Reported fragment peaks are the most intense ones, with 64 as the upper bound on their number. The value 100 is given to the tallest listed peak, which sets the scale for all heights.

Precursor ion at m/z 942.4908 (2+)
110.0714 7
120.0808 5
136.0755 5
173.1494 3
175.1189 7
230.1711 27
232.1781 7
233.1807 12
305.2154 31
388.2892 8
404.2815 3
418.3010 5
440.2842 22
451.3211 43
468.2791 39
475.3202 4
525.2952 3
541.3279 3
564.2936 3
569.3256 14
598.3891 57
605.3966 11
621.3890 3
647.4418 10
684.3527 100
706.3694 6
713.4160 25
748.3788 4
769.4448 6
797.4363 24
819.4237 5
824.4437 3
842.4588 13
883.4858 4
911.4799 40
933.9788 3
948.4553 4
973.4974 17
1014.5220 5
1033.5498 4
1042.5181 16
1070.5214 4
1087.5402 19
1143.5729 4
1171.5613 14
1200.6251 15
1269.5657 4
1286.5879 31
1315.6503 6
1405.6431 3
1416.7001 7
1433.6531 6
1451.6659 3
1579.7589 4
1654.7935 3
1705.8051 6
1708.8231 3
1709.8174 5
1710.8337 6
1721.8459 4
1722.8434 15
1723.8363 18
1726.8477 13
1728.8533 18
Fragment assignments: y1+ +K(tmtpro) (451.3211), y2+ +F (598.3891), y3+ +D (713.4160), y4+ +E (842.4588), y5+ +M (973.4974), y6+ +N (1087.5402), y7+ +I (1200.6251), y8+ +D (1315.6503), y9+ +T (1416.7001), b1+ +(tmtpro)-Y (468.2791), b2+ +T (569.3256), b3+ +D (684.3527), b4+ +I (797.4363), b5+ +N (911.4799), b6+ +M (1042.5181), b7+ +E (1171.5613), b8+ +D (1286.5879), b9+ +F (1433.6531), y4-H2O+ (824.4437), y6-NH3+ (1070.5214), b8-NH3+ (1269.5657), a1+ (440.2842), a2+ (541.3279), a4+ (769.4448), a5+ (883.4858), a6+ (1014.5220), a7+ (1143.5729), p-NH3++ (933.9788), F immonium (120.0808), Y immonium (136.0755), cleaved tag (305.2154)
Best match: (tmtpro)-YTDINMEDFK(tmtpro)
Confidence in the match: secure, 99%
Modifications: a TMTpro tag on the N-terminus and a TMTpro tag on K10; Precursor mass error: +2.0 ppm; Cleavages seen: 9 of 9; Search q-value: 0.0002; Species: Homo sapiens; Measured neutral mass: 1882.967 Da; Order not shown by the fragments: none

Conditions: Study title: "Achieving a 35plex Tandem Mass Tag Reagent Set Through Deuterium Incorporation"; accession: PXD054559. Taxon: Homo sapiens. Conditions of this sample: material: cells. The protease here was trypsin. Fragmentation by HCD.